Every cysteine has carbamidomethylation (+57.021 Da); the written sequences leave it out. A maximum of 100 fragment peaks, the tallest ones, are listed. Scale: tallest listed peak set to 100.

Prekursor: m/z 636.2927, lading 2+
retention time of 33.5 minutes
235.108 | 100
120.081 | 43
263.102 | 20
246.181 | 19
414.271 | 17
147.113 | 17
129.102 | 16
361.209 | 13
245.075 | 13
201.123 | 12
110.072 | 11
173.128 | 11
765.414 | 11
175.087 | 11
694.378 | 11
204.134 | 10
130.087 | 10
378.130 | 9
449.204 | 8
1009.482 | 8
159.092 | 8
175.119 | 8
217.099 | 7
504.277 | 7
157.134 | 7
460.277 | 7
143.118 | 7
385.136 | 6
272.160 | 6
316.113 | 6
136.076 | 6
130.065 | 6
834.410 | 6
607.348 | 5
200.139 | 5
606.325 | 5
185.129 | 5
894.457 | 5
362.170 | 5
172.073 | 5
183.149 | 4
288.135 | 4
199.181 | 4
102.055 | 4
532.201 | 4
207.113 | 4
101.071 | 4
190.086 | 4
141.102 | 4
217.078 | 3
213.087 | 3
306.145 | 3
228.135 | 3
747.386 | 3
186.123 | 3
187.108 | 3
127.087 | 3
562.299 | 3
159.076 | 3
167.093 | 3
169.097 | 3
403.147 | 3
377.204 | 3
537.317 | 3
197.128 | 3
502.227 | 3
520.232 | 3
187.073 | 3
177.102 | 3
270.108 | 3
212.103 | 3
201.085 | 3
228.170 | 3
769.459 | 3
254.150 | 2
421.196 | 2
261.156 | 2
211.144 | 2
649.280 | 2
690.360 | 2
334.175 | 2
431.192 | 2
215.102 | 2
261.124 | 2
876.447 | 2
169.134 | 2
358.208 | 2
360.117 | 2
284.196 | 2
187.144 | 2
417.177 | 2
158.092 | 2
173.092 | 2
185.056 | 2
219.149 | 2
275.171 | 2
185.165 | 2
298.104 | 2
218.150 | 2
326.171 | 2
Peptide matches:
1) DFDEASFVDVK - near certain
Modifications: none; Theoretical neutral mass: 1270.5717 Da; Precursor error: -0.7 ppm; Backbone bonds with an ion: 9 of 10; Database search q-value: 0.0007; Source protein: dCTP deaminase (dcd, A0A177N233); Precursor neutral mass: 1270.571 Da; Order not fixed by the main ion series: D1-F2
Annotated peaks: 102.055 -> Imm-E; 120.081 -> Imm-F; 129.102 -> y1-18; 130.087 -> y1-17; 147.113 -> y1; 159.076 -> AS internal; 173.092 -> EA-28 internal; 187.108 -> VD-28 internal; 201.085 -> EA internal; 215.102 -> VD internal; 228.170 -> y2-18; 235.108 -> a2; 245.075 -> DE internal; 246.181 -> y2; 263.102 -> b2; 288.135 -> ASF-18 internal; 298.104 -> DEA-18 internal; 306.145 -> ASF internal; 316.113 -> DEA internal; 334.175 -> SFV internal; 360.117 -> b3-18; 361.209 -> y3; 362.170 -> FVD internal; 378.130 -> b3; 403.147 -> DEAS internal; 449.204 -> SFVD internal; 460.277 -> y4; 607.348 -> y5; 694.378 -> y6; 765.414 -> y7; 876.447 -> y8-18; 894.457 -> y8; 1009.482 -> y9

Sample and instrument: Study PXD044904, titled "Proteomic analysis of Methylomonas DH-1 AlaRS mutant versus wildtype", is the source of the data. organism=Methylomonas sp. Recorded for this sample: strain: DH-1; material: cells; medium: nitrate mineral salts medium with 20% methane. The proteins underwent trypsin digestion. Spectra from Q Exactive Plus, fragmentation method HCD.